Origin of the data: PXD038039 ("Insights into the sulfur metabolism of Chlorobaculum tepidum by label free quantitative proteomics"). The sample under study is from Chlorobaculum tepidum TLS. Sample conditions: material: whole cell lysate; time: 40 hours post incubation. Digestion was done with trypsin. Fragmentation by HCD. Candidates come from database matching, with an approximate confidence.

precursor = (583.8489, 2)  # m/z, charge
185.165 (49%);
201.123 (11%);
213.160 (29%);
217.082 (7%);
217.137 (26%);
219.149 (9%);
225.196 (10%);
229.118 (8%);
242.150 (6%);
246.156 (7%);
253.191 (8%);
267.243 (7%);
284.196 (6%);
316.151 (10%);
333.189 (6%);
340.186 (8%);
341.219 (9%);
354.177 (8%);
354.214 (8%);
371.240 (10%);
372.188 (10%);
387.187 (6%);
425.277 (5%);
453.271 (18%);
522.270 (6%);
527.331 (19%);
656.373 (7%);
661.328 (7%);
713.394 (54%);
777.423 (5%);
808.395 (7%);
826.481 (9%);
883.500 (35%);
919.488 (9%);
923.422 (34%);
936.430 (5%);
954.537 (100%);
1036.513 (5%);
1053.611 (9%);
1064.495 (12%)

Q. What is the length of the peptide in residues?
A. It has 12 residues.

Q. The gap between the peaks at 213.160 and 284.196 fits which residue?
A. The two peaks differ by 71.036; this matches alanine (A), residue mass 71.037.

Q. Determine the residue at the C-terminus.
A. It is arginine (R).

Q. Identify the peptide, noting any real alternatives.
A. IVAGLGEGVPVR
P(correct): 0.99

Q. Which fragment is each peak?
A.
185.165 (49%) a2;
201.123 (11%) unassigned;
213.160 (29%) b2;
217.082 (7%) unassigned;
217.137 (26%) unassigned;
219.149 (9%) unassigned;
225.196 (10%) unassigned;
229.118 (8%) unassigned;
242.150 (6%) internal AGL;
246.156 (7%) unassigned;
253.191 (8%) unassigned;
267.243 (7%) unassigned;
284.196 (6%) b3;
316.151 (10%) unassigned;
333.189 (6%) unassigned;
340.186 (8%) unassigned;
341.219 (9%) b4;
354.177 (8%) unassigned;
354.214 (8%) y3-NH3;
371.240 (10%) y3;
372.188 (10%) unassigned;
387.187 (6%) unassigned;
425.277 (5%) unassigned;
453.271 (18%) unassigned;
522.270 (6%) unassigned;
527.331 (19%) y5;
656.373 (7%) y6;
661.328 (7%) unassigned;
713.394 (54%) y7;
777.423 (5%) unassigned;
808.395 (7%) unassigned;
826.481 (9%) y8;
883.500 (35%) y9;
919.488 (9%) unassigned;
923.422 (34%) unassigned;
936.430 (5%) unassigned;
954.537 (100%) y10;
1036.513 (5%) unassigned;
1053.611 (9%) y11;
1064.495 (12%) unassigned
Likely co-fragmented peptide: IDSEIKQNNWFEAR/3 at m/z 583.96, with b2 229.118, y2 246.156, b3 316.151, y4 522.270, y7 936.430, y8 1064.495